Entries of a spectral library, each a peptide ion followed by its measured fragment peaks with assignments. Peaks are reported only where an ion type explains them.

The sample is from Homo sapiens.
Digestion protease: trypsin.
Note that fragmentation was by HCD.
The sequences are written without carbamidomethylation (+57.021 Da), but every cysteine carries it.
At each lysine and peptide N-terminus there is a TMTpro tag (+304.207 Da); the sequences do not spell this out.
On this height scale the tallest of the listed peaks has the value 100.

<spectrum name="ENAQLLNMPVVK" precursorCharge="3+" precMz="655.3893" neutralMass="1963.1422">
<mzs>169.133 197.128 227.175 228.134 305.215 373.759 434.258 451.321 548.300 550.389 591.339 619.337 649.457 719.401 746.509 747.396 832.485 843.455 860.479 877.553 973.564 1087.606</mzs>
<intensities>28 17 4 7 7 7 9 54 31 54 5 27 16 8 68 100 4 4 45 4 11 11</intensities>
<annotation>"PV-CO internal" "PV internal" "LL internal" "LN internal" "whole tag" "y4 2+" "b1" "y1" "b2" "y2" "a3" "b3" "y3" "a4" "y4" "b4" "a5" "b5-NH3" "b5" "y5" "b6" "b7"</annotation>
</spectrum>
Estimated confidence: 99%

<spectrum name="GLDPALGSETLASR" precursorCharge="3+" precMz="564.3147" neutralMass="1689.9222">
<mzs>141.102 158.092 169.097 171.113 175.119 217.082 245.124 262.151 305.215 316.161 333.188 362.237 375.150 446.271 447.326 475.321 529.309 547.318 590.347 658.350 676.361 687.400 730.442 758.436 763.392 802.403 820.413 871.521 915.488 933.497 1004.534</mzs>
<intensities>5 2 4 2 9 2 3 4 2 3 7 5 2 6 2 12 2 16 100 2 8 5 10 45 13 9 52 2 4 16 3</intensities>
<annotation>"PA-CO internal" "y1-NH3" "PA internal" "LG internal" "y1" "SE internal" "y2-NH3" "y2" "whole tag" "y3-NH3" "y3" "b1" "GSET internal" "y4" "a2" "b2" "y5-H2O" "y5" "b3" "y6-H2O" "y6" "b4" "a5" "b5" "y7" "y8-H2O" "y8" "b6" "y9-H2O" "y9" "y10"</annotation>
</spectrum>
Estimated confidence: 99%

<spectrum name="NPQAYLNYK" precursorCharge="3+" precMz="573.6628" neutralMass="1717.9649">
<mzs>136.075 226.118 228.134 305.215 391.263 419.258 451.321 614.383 616.374 644.368 687.410 698.380 711.400 715.405 728.426 824.483 841.510 850.474 878.469</mzs>
<intensities>100 26 5 12 4 94 52 29 7 31 10 4 14 64 32 5 8 5 18</intensities>
<annotation>"immonium Y" "PQ internal" "LN internal" "whole tag" "a1" "b1" "y1" "y2" "a3" "b3" "a4" "b4-NH3" "y3-NH3" "b4" "y3" "y4-NH3" "y4" "a5" "b5"</annotation>
</spectrum>
Estimated confidence: 99%

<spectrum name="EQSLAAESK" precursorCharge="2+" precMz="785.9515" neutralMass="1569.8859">
<mzs>305.216 406.263 434.258 451.321 534.321 538.353 562.316 621.352 631.336 649.345 667.395 734.436 738.432 744.419 762.431 776.947 809.469 833.468 904.505 922.551 1009.584 1033.547 1137.641</mzs>
<intensities>33 20 82 37 10 77 48 13 9 71 53 34 69 14 81 14 73 100 55 28 30 68 21</intensities>
<annotation>"whole tag" "a1" "b1" "y1" "a2" "y2" "b2" "a3" "b3-H2O" "b3" "y3" "a4" "y4" "b4-H2O" "b4" "precursor-H2O 2+" "y5" "b5" "b6" "y6" "y7" "b7" "y8"</annotation>
</spectrum>
Estimated confidence: 99%

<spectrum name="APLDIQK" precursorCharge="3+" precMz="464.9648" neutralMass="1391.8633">
<mzs>183.149 211.144 226.164 281.679 305.215 326.171 348.257 376.252 451.320 558.394 561.368 562.352 579.379 586.388 692.464 701.414</mzs>
<intensities>10 4 4 7 24 16 13 100 83 5 5 24 29 13 4 93</intensities>
<annotation>"PL-CO internal" "PL internal" "y1 2+" "y2-NH3 2+" "whole tag" "PLD internal" "a1" "b1" "y1" "a3" "y2-H2O" "y2-NH3" "y2" "b3" "y3" "b4"</annotation>
</spectrum>
Estimated confidence: 90%